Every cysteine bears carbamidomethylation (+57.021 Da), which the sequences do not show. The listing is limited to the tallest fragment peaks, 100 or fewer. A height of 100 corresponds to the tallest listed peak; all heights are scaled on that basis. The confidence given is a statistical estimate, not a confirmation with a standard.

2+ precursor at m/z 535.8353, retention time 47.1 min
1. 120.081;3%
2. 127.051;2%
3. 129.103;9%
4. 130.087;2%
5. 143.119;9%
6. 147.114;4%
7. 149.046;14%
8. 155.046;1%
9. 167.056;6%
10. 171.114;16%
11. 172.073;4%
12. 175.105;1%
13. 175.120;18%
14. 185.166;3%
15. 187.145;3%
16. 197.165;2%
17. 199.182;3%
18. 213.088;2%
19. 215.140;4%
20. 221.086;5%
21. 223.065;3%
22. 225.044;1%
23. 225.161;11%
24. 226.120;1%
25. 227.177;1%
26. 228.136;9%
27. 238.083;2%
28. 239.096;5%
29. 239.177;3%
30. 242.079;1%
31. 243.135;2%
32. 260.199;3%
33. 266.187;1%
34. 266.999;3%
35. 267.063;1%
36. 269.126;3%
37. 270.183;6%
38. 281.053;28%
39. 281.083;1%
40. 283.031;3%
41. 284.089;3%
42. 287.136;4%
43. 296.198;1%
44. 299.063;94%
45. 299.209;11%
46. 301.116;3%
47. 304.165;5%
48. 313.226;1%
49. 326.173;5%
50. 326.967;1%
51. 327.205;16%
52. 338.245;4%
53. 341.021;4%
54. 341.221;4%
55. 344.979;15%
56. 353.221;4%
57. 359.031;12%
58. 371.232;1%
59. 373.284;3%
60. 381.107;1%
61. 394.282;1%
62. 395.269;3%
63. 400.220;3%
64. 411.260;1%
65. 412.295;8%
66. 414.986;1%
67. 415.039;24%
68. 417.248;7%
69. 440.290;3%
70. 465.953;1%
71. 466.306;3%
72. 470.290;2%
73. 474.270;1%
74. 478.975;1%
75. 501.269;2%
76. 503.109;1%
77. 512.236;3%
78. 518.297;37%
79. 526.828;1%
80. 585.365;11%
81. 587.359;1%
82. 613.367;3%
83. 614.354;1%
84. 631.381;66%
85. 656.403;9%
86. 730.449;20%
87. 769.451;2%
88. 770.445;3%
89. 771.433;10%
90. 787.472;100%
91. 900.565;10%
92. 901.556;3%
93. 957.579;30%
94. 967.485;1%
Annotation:
- y1 +R, 175.12
- y2 +E, 304.17
- y3 +I, 417.25
- y4 +T, 518.30
- y5 +I, 631.38
- y6 +V, 730.45
- y7 +G, 787.47
- y8 +I, 900.57
- y9 +G, 957.58
- b2 +IG, 171.11
- b4 +IG, 341.22
- b5 +V, 440.29
- y2-NH3, 287.14
- y3-NH3, 400.22
- y4-NH3, 501.27
- y5-H2O, 613.37
- y5-NH3, 614.35
- y7-NH3, 770.45
- y9-H2O(2+), 470.29
- b3-H2O, 266.19
- a2, 143.12
- a4, 313.23
- a5, 412.30
- precursor-H2O(2+), 526.83
- internal IT-CO, 187.15
- internal IT, 215.14
- internal GIG, 228.14
- internal IE, 243.14
- internal IGV, 270.18
- internal GIGV, 327.21
- internal GVIT, 371.23
Proposed sequence: IGIGVITIER, 99%
Modifications: none
Elemental formula: C48H87N13O14
Precursor error: +6.1 ppm
Explained intensity: 51%
Protein: Sodium-dependent phosphate transport protein 2B (SLC34A2, O95436)
Species: Homo sapiens

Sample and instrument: Origin (species): Homo sapiens. Fragmented using HCD.